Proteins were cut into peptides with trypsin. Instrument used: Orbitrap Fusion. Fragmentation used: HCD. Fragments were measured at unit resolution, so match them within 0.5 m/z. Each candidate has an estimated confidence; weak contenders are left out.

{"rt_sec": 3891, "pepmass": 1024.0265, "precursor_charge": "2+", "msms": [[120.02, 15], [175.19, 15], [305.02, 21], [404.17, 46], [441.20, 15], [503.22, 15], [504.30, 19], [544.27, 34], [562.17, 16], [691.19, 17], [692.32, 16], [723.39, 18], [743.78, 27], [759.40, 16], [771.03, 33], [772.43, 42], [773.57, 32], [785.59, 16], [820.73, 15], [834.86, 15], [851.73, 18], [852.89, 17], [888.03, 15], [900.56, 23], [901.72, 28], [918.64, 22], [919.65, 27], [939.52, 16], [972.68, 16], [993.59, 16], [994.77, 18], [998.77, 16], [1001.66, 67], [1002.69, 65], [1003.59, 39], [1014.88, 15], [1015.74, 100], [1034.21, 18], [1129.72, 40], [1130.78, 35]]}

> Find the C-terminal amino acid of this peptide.
The residue is arginine (R).

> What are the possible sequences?
[Gln->pyro-Glu]-QSFTDENLKTQGLVVQTR
Match confidence: 99%

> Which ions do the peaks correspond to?
120.02 (imm(F)) | 175.19 (y1) | 404.17 (y3) | 503.22 (y4) | 544.27 (b5-H2O) | 562.17 (b5) | 691.19 (b6) | 723.39 (b13++) | 743.78 (y13++) | 772.43 (y7) | 851.73 (y15++) | 900.56 (y8) | 918.64 (b8) | 1001.66 (y9) | 1014.88 (prec-H2O++) | 1129.72 (y10) | 1130.78 (y10 iso1)

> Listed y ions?
y1, y3, y4, y7, y8, y9, y10, y13 and y15.

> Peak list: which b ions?
b5, b6, b8 and b13.